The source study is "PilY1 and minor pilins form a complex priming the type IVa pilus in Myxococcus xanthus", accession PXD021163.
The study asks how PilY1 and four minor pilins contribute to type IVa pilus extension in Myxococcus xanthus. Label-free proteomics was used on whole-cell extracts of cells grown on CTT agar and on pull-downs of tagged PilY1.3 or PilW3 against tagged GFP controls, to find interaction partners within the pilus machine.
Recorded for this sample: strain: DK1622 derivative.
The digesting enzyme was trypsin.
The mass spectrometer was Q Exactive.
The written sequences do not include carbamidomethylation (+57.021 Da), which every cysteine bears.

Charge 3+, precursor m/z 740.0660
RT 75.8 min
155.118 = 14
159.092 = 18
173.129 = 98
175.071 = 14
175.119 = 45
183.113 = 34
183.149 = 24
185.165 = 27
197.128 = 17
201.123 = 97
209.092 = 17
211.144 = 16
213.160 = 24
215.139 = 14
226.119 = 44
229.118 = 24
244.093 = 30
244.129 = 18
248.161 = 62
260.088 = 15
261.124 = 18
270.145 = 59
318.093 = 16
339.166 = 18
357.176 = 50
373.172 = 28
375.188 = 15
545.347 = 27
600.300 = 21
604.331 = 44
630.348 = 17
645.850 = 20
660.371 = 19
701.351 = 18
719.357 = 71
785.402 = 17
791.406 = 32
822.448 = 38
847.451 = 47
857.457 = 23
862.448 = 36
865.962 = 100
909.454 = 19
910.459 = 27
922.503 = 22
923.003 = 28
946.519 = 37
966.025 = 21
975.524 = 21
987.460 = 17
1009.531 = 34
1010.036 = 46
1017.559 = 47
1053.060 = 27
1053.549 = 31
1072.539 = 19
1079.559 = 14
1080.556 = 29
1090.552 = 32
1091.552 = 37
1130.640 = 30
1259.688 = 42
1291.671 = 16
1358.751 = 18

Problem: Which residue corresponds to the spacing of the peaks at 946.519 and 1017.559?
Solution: Spacing 71.040 -> alanine (A), residue mass 71.037.

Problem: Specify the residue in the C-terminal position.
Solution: Lysine (K)

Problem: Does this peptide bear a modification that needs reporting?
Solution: No modification to report.

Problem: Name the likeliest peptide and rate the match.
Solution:
1) ISSSLSGDLVELAVKDGEAVTK 0.99

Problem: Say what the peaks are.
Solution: 248.161 y2, 604.331 y6, 719.357 y7, 847.451 y8, 946.519 y9, 1017.559 y10, 1130.640 y11, 1259.688 y12, 630.348 y12++, 1358.751 y13, 822.448 y16++, 865.962 y17++, 922.503 y18++, 966.025 y19++, 1009.531 y20++, 1053.060 y21++, 201.123 b2, 375.188 b4, 701.351 y7-H2O, 857.457 y17-NH3++, 183.113 b2-H2O, 270.145 b3-H2O, 357.176 b4-H2O, 173.129 a2, 175.071 internal-SS, 185.165 internal-LV-CO, 213.160 internal-LV, 229.118 internal-DL, 260.088 internal-SGD, 373.172 internal-LSGD, 923.003 y18++ 13C, 1010.036 y20++ 13C
Probable second peptide in the scan: DKSDDMYASIDLAMDKIER/3 at m/z 739.34, with 175.119 y1, 244.129 b2, 660.371 y5, 791.406 y6, 862.448 y7, 975.524 y8, 1090.552 y9